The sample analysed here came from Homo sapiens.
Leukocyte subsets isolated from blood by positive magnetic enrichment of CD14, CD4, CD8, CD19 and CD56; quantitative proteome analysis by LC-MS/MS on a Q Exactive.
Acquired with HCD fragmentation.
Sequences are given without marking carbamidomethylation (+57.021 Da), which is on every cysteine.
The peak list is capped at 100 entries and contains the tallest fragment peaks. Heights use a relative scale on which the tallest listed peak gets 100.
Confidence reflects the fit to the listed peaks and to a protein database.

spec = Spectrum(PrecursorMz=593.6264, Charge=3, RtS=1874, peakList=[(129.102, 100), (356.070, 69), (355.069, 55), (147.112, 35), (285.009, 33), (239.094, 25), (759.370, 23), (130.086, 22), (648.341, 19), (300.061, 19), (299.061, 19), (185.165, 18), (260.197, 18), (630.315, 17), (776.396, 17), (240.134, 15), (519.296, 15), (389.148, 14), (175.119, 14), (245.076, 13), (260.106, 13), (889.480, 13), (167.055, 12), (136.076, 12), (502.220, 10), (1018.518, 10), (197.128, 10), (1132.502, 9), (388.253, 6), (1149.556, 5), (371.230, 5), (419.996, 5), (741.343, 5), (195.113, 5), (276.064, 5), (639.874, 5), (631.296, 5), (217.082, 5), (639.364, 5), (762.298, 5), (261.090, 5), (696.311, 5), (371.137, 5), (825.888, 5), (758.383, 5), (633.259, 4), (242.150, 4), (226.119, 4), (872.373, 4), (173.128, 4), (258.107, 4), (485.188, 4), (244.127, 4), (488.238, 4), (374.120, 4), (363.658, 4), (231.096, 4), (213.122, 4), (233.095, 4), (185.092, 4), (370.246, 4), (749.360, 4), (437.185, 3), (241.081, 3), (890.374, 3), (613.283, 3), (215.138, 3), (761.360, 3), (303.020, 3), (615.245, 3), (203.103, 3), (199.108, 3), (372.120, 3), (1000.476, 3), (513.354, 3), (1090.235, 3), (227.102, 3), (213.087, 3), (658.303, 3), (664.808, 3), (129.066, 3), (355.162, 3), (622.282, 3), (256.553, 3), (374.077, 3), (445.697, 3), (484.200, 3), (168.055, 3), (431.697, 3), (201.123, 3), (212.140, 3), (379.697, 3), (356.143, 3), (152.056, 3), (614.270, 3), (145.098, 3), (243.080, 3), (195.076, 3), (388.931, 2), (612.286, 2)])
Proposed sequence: KDEEKMELQEMQLK
Confidence: 0.50
Lower-ranked matches: KDEEKMEIQEMQLK [0.50]
I/L variants: identical fragment masses.
Interpreted peaks for the first candidate:
129.102 y1-H2O
130.086 y1-NH3
147.112 y1
226.119 b2-H2O
227.102 b2-NH3
244.127 b2
260.197 y2
355.162 b3-H2O
356.143 b3-NH3
370.246 y3-H2O
371.137 internal-QEM-H2O
371.230 y3-NH3
374.120 internal-DEE
379.697 y6-H2O^2+
388.253 y3
389.148 internal-QEM
437.185 b7-NH3^2+
445.697 b7^2+
484.200 b4-H2O
485.188 b4-NH3
502.220 b4
519.296 y4
613.283 b5-NH3
622.282 b10-NH3^2+
630.315 b5
648.341 y5
696.311 b11^2+
758.383 y6-H2O
759.370 y6-NH3
761.360 b6
776.396 y6
825.888 y13^2+
872.373 b7-H2O
889.480 y7
1018.518 y8
1149.556 y9